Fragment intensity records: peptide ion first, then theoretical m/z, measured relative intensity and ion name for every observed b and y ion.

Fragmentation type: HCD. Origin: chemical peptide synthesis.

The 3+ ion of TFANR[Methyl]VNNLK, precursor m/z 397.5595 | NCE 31
147.1128 (400)(y1) 249.1234 (90)(b2)
260.1969 (130)(y2) 374.2398 (30)(y3)
436.2591 (120)(y7(2+)) 471.7776 (999)(y8(2+))
488.2827 (40)(y4) 522.7829 (10)(b9(2+))
545.3118 (330)(y9(2+)) 587.3511 (40)(y5)
871.5108 (20)(y7) 931.4744 (20)(b8)
942.5479 (10)(y8)

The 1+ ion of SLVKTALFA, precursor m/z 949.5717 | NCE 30
201.1234 (789)(b2) 237.1234 (110)(y2)
300.1918 (529)(b3) 428.2867 (290)(b4)
529.3344 (759)(b5) 600.3715 (999)(b6)
650.3872 (500)(y6) 713.4556 (979)(b7)
749.4556 (180)(y7) 860.5240 (370)(b8)

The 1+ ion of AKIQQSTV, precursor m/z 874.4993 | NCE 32
200.1394 (977)(b2) 306.1660 (278)(y3)
313.2234 (655)(b3) 434.2245 (433)(y4)
441.2820 (999)(b4) 562.2831 (666)(y5)
569.3406 (733)(b5) 656.3726 (733)(b6)
757.4203 (389)(b7)

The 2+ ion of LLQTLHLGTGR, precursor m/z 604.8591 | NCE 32
175.1190 (70)(y1) 227.1754 (250)(b2)
232.1404 (50)(y2) 320.6799 (150)(y6(2+))
333.1881 (50)(y3) 355.2340 (160)(b3)
377.2219 (60)(y7(2+)) 390.2096 (509)(y4)
427.7458 (120)(y8(2+)) 456.2816 (150)(b4)
491.7751 (440)(y9(2+)) 503.2936 (500)(y5)
548.3171 (490)(y10(2+)) 569.3657 (40)(b5)
640.3525 (999)(y6) 706.4246 (110)(b6)
753.4366 (390)(y7) 819.5087 (60)(b7)
854.4843 (679)(y8) 876.5302 (10)(b8)
982.5428 (490)(y9) 1095.6270 (40)(y10)

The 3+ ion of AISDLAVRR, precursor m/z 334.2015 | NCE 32
175.1190 (549)(y1) 185.1284 (110)(b2)
215.6479 (20)(y3(2+)) 251.1664 (90)(y4(2+))
307.7085 (999)(y5(2+)) 331.2201 (30)(y2)
365.2219 (110)(y6(2+)) 387.1874 (50)(b4)
408.7379 (849)(y7(2+)) 430.2885 (60)(y3)
465.2800 (80)(y8(2+)) 501.3256 (130)(y4)
614.4097 (30)(y5) 729.4366 (10)(y6)
816.4686 (20)(y7)

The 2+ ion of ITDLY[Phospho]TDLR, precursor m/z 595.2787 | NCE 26
175.1190 (80)(y1) 215.1390 (340)(b2)
288.2030 (310)(y2) 330.1660 (220)(b3)
403.2299 (40)(y3) 430.6993 (80)(y6(2+))
443.2500 (50)(b4) 488.2128 (160)(y7(2+))
504.2776 (150)(y4) 538.7366 (320)(y8(2+))
686.2797 (40)(b5) 747.3073 (430)(y5)
860.3914 (270)(y6) 902.3543 (50)(b7)
975.4183 (999)(y7) 1076.4659 (370)(y8)

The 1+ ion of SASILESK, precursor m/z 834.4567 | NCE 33
147.1128 (164)(y1) 159.0764 (164)(b2)
234.1448 (848)(y2) 246.1084 (890)(b3)
359.1925 (780)(b4) 363.1874 (575)(y3)
472.2766 (274)(b5) 476.2715 (999)(y4)
589.3555 (219)(y5) 601.3192 (123)(b6)
676.3876 (287)(y6) 688.3512 (55)(b7)

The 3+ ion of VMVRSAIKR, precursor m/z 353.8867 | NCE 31
175.1190 (190)(y1) 231.1162 (20)(b2)
303.2139 (20)(y2) 365.7378 (30)(y6(2+))
415.2720 (430)(y7(2+)) 480.7922 (999)(y8(2+))
487.3351 (20)(y4) 574.3671 (50)(y5)

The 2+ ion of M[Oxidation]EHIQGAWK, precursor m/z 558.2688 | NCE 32
147.1128 (606)(y1) 277.0853 (89)(b2)
333.1921 (464)(y2) 356.6578 (36)(b6(2+))
404.2292 (71)(y3) 414.1442 (392)(b3)
420.2298 (999)(y7(2+)) 461.2507 (339)(y4)
484.7511 (89)(y8(2+)) 527.2283 (214)(b4)
589.3093 (392)(y5) 655.2868 (143)(b5)
702.3933 (446)(y6) 712.3083 (143)(b6)
783.3454 (518)(b7) 839.4523 (375)(y7)
968.4948 (54)(y8) 969.4247 (107)(b8)

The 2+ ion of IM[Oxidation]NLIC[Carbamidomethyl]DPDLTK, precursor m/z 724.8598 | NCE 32
147.1128 (50)(y1) 248.1605 (130)(y2)
261.1267 (460)(b2) 361.2445 (130)(y3)
375.1697 (649)(b3) 476.2715 (30)(y4)
488.2537 (280)(b4) 573.3243 (999)(y5)
601.3378 (30)(b5) 668.3178 (20)(y11(2+))
688.3512 (130)(y6) 848.3818 (470)(y7)
961.4659 (450)(y8) 1074.5499 (110)(y9)
1188.5929 (300)(y10) 1335.6283 (10)(y11)

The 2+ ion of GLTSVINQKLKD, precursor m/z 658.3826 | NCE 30
134.0448 (166)(y1) 171.1128 (389)(b2)
262.1397 (500)(y2) 272.1605 (333)(b3)
359.1925 (222)(b4) 375.2238 (166)(y3)
479.2900 (111)(y8(2+)) 503.3188 (166)(y4)
522.8060 (333)(y9(2+)) 573.3299 (555)(y10(2+))
631.3774 (111)(y5) 745.4203 (611)(y6)
858.5043 (999)(y7) 941.5414 (111)(b9)
957.5728 (278)(y8) 1044.6047 (389)(y9)
1054.6255 (333)(b10) 1145.6525 (166)(y10)